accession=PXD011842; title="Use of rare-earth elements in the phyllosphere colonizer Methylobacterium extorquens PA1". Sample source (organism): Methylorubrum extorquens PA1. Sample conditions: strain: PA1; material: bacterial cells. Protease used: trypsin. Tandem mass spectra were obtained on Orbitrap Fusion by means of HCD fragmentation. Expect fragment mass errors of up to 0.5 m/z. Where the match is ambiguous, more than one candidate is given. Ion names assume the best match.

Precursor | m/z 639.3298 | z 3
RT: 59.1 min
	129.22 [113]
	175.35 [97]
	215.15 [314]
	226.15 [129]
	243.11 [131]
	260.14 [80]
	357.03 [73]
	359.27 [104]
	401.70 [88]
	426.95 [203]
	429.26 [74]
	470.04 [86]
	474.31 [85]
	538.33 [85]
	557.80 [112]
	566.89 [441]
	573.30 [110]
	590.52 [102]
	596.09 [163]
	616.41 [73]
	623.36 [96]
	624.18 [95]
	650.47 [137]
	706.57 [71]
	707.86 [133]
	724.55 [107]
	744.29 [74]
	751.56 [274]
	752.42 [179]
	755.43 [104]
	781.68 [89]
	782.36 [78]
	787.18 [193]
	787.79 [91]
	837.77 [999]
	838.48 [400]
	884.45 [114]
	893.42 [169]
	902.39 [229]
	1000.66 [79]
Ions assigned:
m/z 175.35: y1
m/z 359.27: y3
m/z 474.31: y4
m/z 650.47: y12++
m/z 707.86: y13++
m/z 751.56: y14++
m/z 787.18: y15++
m/z 837.77: y16++
m/z 902.39: y17++
m/z 243.11: b2
m/z 557.80: b11++
m/z 215.15: a2
m/z 401.70: y7++ or b8++
Proposed peptide: IETASDALLAEGRDDLAR - 0.99
Elemental formula: C79H134N24O31
Calculated mass: 1914.9647 Da
Precursor error: +1.5 ppm
Bonds covered: 10 of 17
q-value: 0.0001